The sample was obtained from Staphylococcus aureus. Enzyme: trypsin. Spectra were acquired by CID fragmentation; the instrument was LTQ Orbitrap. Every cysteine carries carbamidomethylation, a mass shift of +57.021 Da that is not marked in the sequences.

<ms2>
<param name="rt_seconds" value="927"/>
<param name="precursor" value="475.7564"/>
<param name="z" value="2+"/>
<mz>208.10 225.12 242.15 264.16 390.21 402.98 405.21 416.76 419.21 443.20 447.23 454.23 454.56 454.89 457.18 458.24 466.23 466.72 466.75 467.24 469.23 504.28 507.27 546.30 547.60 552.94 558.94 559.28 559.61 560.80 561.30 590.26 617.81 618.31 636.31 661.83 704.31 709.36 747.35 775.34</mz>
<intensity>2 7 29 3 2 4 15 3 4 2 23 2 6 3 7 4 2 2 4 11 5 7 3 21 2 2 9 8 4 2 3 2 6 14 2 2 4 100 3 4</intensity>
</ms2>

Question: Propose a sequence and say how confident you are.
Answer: LQYVGTNR (prob. 99%)

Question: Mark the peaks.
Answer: y3 +TNR at 390.21; y4 +G at 447.23; y5 +V at 546.30; y6 +Y at 709.36; y7 2+ +Q at 419.21; b2 +LQ at 242.15; b3 +Y at 405.21; b4 +V at 504.28; b5 +G at 561.30; b2-NH3 at 225.12; precursor-H2O 2+ at 466.75; precursor-NH3 2+ at 467.24

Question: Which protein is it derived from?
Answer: UDP-N-acetylmuramoylalanine--D-glutamate ligase (murD, P0A091), residues 312 to 319; number of other genes with the same peptide: 1.

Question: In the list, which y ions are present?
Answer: y3, y4, y5, y6 and y7.